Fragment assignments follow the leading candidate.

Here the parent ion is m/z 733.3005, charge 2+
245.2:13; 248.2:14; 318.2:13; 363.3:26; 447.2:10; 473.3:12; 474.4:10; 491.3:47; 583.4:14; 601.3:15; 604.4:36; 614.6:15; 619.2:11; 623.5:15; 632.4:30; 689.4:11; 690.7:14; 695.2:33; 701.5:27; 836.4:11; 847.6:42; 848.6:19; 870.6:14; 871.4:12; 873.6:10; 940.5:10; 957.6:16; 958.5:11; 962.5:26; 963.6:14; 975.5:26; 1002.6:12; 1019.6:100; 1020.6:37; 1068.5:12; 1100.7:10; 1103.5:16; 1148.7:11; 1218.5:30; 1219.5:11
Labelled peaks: y2 = 248.2 | b3 = 318.2 | y3 = 363.3 | b4 = 447.2 | y4-H2O = 473.3 | y4 = 491.3 | b6-H2O = 601.3 | y5 = 604.4 | b6 = 619.2 | y11^2 = 632.4 | y7 = 847.6 | y7 iso1 = 848.6 | y8 = 962.5 | y8 iso1 = 963.6 | b9 = 975.5 | y9 = 1019.6 | y9 iso1 = 1020.6 | b10 = 1103.5 | y10 = 1148.7 | b11 = 1218.5 | b11 iso1 = 1219.5
Likeliest peptide: SDDEGDENLQDTK
Confidence: very strong
Molecular formula: C56H88N16O30 | Share of listed intensity explained: 67% | Bond coverage: 9 of 12 | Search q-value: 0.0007 | Measured neutral mass: 1464.586 Da

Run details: The sample was obtained from Mus musculus. Experimental condition: material: SHH medulloblastoma tumor; health: SHH medulloblastoma; extract: Flag/HA tandem affinity purification, on-bead trypsin digest. Protease used: trypsin. Acquisition details: instrument LTQ Orbitrap Velos, fragmentation CID. Fragment tolerance: 0.5 m/z.